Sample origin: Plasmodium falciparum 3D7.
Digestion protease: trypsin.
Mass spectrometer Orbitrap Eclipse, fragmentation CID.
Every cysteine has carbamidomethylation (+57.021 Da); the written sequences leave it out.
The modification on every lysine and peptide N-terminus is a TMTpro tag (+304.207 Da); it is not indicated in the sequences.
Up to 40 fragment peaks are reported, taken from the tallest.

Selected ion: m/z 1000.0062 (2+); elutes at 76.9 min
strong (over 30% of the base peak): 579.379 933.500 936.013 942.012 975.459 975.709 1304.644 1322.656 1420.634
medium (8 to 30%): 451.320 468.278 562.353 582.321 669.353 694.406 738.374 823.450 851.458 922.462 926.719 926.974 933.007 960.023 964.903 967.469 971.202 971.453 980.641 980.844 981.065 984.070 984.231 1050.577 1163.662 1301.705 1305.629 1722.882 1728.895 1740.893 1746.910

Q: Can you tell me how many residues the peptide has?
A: The peptide is 11 residues long.

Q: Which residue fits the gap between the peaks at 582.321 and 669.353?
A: The two peaks differ by 87.032; this matches serine (S), residue mass 87.032.

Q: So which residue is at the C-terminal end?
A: Lysine, i.e. K.

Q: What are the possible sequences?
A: YNSS[Phospho]INLEDQK [99%]

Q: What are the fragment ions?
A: y1 at 451.320; b1 at 468.278; y2-NH3 at 562.353; y2 at 579.379; b2 at 582.321; b3 at 669.353; y3 at 694.406; b4-H3PO4 at 738.374; y4 at 823.450; b5-H3PO4 at 851.458; y6 at 1050.577; y7 at 1163.662; b9-H3PO4 at 1322.656; b9 at 1420.634

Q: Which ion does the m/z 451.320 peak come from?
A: m/z: 451.320 | Ion: y1 | Description: the last residue (K), charge 1+

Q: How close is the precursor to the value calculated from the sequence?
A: The theoretical m/z is 1000.0051, which gives an error of +1.1 ppm.

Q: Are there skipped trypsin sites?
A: Count: 0.